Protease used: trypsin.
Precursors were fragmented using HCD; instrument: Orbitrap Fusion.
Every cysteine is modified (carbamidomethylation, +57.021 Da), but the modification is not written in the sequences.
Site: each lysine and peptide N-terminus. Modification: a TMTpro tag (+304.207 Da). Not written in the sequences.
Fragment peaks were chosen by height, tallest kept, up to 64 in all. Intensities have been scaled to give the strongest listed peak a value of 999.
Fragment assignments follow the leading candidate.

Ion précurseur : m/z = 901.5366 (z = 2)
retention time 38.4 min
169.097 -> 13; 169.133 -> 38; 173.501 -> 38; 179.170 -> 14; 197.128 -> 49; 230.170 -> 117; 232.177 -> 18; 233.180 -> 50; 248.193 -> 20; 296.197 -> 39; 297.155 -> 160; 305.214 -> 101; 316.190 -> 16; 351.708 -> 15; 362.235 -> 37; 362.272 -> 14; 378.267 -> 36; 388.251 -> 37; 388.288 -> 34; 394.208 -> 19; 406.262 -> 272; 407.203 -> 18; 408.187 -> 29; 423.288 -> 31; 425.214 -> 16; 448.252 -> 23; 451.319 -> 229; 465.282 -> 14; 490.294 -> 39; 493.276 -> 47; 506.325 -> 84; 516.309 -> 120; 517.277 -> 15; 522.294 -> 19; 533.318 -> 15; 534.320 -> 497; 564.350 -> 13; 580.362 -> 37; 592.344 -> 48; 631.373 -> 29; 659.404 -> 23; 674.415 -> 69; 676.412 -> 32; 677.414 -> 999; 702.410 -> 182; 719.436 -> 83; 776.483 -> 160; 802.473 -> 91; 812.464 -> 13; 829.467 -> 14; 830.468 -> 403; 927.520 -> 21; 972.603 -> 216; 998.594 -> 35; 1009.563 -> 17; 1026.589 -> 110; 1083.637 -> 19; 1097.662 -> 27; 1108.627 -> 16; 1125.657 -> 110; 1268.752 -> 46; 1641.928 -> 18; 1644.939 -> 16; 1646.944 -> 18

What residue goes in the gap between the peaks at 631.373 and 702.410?
gap=71.037; residue=alanine (A); residue mass=71.037

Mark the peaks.
451.319 y(1) +K, 580.362 y(2) +E, 677.414 y(3) +P, 776.483 y(4) +V, 972.603 y(6) +PV, 1268.752 y(9) +PAQ, 406.262 b(1) +T, 534.320 b(2) +Q, 631.373 b(3) +P, 702.410 b(4) +A, 830.468 b(5) +Q, 927.520 b(6) +P, 1026.589 b(7) +V, 1125.657 b(8) +V, 659.404 y(3)-H2O, 1083.637 y(7)-NH3, 516.309 b(2)-H2O, 812.464 b(5)-H2O, 1009.563 b(7)-NH3, 1108.627 b(8)-NH3, 378.267 a(1), 506.325 a(2), 674.415 a(4), 802.473 a(5), 998.594 a(7), 1097.662 a(8), 169.097 int PA, 169.133 int PV-CO, 197.128 int PV, 296.197 int PVV, 297.155 int QPA, 394.208 int PAQP, 425.214 int QPAQ, 493.276 int PAQPV, 522.294 int PVVPE, 592.344 int PAQPVV, 305.214 whole tag

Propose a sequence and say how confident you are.
1) TQPAQPVVPEK, probability 0.99